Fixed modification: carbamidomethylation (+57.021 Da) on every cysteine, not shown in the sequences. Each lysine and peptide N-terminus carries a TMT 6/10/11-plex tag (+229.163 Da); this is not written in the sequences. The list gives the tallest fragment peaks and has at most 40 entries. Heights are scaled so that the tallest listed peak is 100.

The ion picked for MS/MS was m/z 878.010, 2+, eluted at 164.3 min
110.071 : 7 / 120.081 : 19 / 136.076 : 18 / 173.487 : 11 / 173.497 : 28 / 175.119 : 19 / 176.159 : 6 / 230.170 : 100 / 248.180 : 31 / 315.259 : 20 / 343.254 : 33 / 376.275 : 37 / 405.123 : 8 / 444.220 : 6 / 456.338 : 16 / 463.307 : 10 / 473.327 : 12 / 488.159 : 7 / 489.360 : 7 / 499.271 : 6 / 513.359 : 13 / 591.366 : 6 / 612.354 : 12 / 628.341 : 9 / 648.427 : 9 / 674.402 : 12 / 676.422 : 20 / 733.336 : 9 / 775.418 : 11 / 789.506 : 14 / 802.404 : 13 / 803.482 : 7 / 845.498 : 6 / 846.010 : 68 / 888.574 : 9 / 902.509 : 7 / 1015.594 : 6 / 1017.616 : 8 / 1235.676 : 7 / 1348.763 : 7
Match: ILGYIVEM[+15.9949]QSK 0.99
Modified residues: oxidation on M8 | Calculated monoisotopic mass: 1754.0054 Da | Explained intensity: 64% | Cleavages seen: 10 of 10 | Measured neutral mass: 1754.005 Da | Residues the ladder does not order: none
Assignments:
110.071 : 7 ? / 120.081 : 19 ? / 136.076 : 18 immonium Y / 173.487 : 11 ? / 173.497 : 28 ? / 175.119 : 19 ? / 176.159 : 6 ? / 230.170 : 100 cleaved tag / 248.180 : 31 ? / 315.259 : 20 a1 / 343.254 : 33 b1 / 376.275 : 37 y1 / 405.123 : 8 ? / 444.220 : 6 ? / 456.338 : 16 b2 / 463.307 : 10 y2 / 473.327 : 12 ? / 488.159 : 7 ? / 489.360 : 7 ? / 499.271 : 6 ? / 513.359 : 13 b3 / 591.366 : 6 y3 / 612.354 : 12 ? / 628.341 : 9 ? / 648.427 : 9 a4 / 674.402 : 12 y4-CH4SO / 676.422 : 20 b4 / 733.336 : 9 ? / 775.418 : 11 ? / 789.506 : 14 b5 / 802.404 : 13 ? / 803.482 : 7 ? / 845.498 : 6 ? / 846.010 : 68 precursor-CH4SO 2+ / 888.574 : 9 b6 / 902.509 : 7 y6-CH4SO / 1015.594 : 6 y7-CH4SO / 1017.616 : 8 b7 / 1235.676 : 7 y9-CH4SO / 1348.763 : 7 y10-CH4SO

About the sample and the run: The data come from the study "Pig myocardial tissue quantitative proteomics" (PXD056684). The sample was obtained from Sus scrofa domesticus. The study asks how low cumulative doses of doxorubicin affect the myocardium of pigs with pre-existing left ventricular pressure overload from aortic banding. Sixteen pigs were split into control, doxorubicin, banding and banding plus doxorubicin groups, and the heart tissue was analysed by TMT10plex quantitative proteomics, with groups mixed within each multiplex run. Experimental condition: strain: Large White; material: myocardial tissue. Proteins were cut into peptides with trypsin. Setup: Orbitrap Fusion, HCD.